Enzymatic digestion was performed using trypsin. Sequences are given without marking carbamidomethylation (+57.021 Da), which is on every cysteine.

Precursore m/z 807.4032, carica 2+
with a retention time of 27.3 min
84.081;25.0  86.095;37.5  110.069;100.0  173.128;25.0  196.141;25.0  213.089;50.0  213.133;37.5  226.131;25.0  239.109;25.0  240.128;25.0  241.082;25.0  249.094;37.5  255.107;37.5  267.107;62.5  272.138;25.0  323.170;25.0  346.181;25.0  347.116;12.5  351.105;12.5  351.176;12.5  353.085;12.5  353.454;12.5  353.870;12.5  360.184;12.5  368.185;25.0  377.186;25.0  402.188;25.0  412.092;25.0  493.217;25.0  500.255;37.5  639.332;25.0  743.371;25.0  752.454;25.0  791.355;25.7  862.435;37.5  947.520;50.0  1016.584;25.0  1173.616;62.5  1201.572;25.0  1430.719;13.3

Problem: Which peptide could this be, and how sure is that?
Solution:
1) DRIDYQALPEHEK	0.99

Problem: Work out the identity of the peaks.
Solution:
| m/z | ion |
|---|---|
| 84.081 | Imm-K-NH3 |
| 86.095 | Imm-L/I |
| 110.069 | Imm-H |
| 255.107 | b2-NH3 |
| 272.138 | b2 |
| 368.185 | b3-NH3 |
| 493.217 | int. PEHE |
| 500.255 | b4 |
| 639.332 | y5 |
| 791.355 | b6 |
| 862.435 | b7 |
| 1173.616 | a10 |
| 1201.572 | b10 |

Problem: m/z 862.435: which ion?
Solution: m/z 862.435, ion b7, the first 7 residues (DRIDYQA), charge 1+.

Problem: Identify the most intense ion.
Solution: The signal at m/z 110.069 is annotated Imm-H: the immonium ion of histidine.

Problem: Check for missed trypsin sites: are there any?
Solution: missed=1; after R2.

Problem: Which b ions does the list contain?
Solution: b2, b4, b6, b7 and b10.